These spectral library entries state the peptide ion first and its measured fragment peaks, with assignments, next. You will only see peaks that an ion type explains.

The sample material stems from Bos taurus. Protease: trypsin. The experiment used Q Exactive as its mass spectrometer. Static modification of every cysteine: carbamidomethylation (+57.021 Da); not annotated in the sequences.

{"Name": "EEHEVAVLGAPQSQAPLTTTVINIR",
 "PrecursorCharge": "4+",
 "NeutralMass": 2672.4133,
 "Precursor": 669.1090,
 "peak_mz": [198.123, 211.143, 216.097, 226.118, 228.134, 287.134, 288.203, 294.180, 295.139, 312.192, 313.150, 378.139, 385.218, 396.150, 402.245, 441.208, 495.216, 507.181, 512.245, 515.328, 525.193, 606.249, 614.397, 624.260, 665.320, 667.304, 677.287, 695.297, 715.443, 766.368, 776.354, 794.365, 816.491, 819.960, 907.449, 917.539, 946.462, 964.471, 1007.514, 1030.623, 1035.508, 1109.665, 1127.675, 1198.710, 1413.802],
 "h": [8.5, 9.3, 11.8, 49.1, 8.5, 8.0, 5.3, 10.8, 7.5, 9.5, 17.0, 7.8, 6.1, 15.6, 24.6, 18.4, 10.2, 12.0, 45.6, 100.0, 25.3, 14.1, 63.1, 31.8, 6.9, 5.5, 21.3, 81.0, 53.7, 5.5, 15.9, 79.3, 48.1, 5.3, 18.8, 50.0, 5.4, 35.4, 5.5, 11.1, 36.6, 12.0, 66.8, 15.1, 15.0],
 "ion": ["int(PQ-CO)", "int(PL)", "int(QS)", "int(PQ)", "int(IN)", "int(SQA)", "y2", "int(PLT-H2O)", "int(PQS-H2O)", "int(PLT)", "int(PQS)", "b3-H2O", "y3-NH3", "b3", "y3", "int(PQSQ)", "int(EHEV)", "b4-H2O", "int(PQSQA)", "y4", "b4", "b5-H2O", "y5", "b5", "b13-H2O^2+", "a6", "b6-H2O", "b6", "y6", "a7", "b7-H2O", "b7", "y7", "y15^2+", "b8", "y8", "b9-H2O", "b9", "a10", "y9", "b10", "y10-H2O", "y10", "y11", "y13"]}
Confidence: 99%